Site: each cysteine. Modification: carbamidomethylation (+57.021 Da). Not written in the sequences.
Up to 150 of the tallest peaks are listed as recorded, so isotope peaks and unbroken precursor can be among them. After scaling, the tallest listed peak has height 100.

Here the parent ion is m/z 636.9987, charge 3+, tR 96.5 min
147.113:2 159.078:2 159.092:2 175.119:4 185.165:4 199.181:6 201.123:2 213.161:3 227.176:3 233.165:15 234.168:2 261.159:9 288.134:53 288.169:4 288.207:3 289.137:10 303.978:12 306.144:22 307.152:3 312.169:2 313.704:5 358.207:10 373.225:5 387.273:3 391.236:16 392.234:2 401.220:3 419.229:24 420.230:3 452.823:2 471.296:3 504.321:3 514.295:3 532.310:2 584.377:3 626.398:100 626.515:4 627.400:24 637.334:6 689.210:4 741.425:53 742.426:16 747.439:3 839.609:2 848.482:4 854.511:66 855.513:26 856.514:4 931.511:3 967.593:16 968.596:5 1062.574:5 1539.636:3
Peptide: LIEM[+15.9949]IGQEMTYLLPNK (45%); LIEMIGQEM[+15.9949]TYLLPNK (40%)
Too few site-determining ions to place the modification firmly.
Source protein: P-type phospholipid transporter (abca4b, F1R045) | Position in protein: 1273-1288
Peak annotations (top candidate): 147.113 is y1; 261.159 is y2; 358.207 is y3; 471.296 is y4; 584.377 is y5; 747.439 is y6; 848.482 is y7; 227.176 is b2; 199.181 is a2
Probable second peptide in the scan: AFSLLEPLGGIR (2+, m/z 636.87): 175.119 is y1; 306.144 is b3; 419.229 is b4; 532.310 is b5; 741.425 is y7; 854.511 is y8; 967.593 is y9

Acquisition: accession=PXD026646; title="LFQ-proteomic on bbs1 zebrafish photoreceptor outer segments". Origin (species): Danio rerio. The sample: material: photoreceptor outer segments (retina); genotype: bbs1 knockout; time: adult, 5 months; extract: sucrose gradient enriched outer segments. The digesting enzyme was trypsin. MS instrument: Q Exactive HF | fragmentation: HCD.